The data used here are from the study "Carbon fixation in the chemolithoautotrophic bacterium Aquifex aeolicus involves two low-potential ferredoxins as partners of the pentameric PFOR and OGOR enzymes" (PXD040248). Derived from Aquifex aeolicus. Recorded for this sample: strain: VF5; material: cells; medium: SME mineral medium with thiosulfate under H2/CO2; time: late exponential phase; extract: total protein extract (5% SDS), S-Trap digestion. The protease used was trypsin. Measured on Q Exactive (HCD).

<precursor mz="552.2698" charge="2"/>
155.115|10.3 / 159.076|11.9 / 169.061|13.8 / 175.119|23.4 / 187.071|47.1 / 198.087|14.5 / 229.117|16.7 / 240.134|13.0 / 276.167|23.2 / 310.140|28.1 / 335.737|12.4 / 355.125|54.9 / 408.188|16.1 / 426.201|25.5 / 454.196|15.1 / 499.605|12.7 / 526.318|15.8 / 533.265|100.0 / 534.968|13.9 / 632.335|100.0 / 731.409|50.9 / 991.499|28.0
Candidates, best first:
  EGGEVVQETR, 0.99
Chemical formula: C44H74N14O19; Precursor error: -0.4 ppm; Explained intensity: 71%; Bonds covered: 6 of 9; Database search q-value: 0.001; Protein: Aspartyl/glutamyl-tRNA(Asn/Gln) amidotransferase subunit B (gatB, O66766); Position in protein: 240-249; Taxon: Aquifex aeolicus
Ion assignments:
159.076  a2
169.061  b2-H2O
175.119  y1
187.071  b2
229.117  int EV
276.167  y2
355.125  b4-H2O
454.196  b5-H2O
533.265  y4
632.335  y5
731.409  y6